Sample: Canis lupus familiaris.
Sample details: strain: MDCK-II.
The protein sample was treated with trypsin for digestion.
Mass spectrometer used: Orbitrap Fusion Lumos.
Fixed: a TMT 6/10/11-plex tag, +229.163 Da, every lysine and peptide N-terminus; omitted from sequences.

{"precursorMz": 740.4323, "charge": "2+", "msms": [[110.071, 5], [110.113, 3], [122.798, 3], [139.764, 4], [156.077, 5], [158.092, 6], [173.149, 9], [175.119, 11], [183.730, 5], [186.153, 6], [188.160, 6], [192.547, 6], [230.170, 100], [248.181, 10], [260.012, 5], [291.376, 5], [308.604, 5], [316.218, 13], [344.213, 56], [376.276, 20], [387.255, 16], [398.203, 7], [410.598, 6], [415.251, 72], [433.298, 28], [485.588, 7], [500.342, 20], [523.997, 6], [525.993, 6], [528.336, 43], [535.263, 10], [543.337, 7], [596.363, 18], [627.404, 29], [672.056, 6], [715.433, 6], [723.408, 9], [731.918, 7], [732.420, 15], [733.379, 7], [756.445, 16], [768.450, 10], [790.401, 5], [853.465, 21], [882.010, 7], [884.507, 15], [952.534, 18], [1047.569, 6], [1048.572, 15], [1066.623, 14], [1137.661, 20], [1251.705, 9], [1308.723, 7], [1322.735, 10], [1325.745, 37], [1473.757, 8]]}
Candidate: NAIVEQYGK [confident, 99%]
Molecular formula: C61[13C]8H112N14[15N]2O19; Calculated mass: 1478.8499 Da; Matched intensity: 60%; Bond coverage: 8 of 8; Residues whose order the peaks leave open: none
Fragment ions:
cleaved tag	230.170
a1	316.218
b1	344.213
y1	376.276
a2	387.255
b2	415.251
y2	433.298
a3	500.342
b3	528.336
y3	596.363
b4	627.404
parent-NH3^2	731.918
b5	756.445
y5	853.465
b6	884.507
y6	952.534
b7	1047.569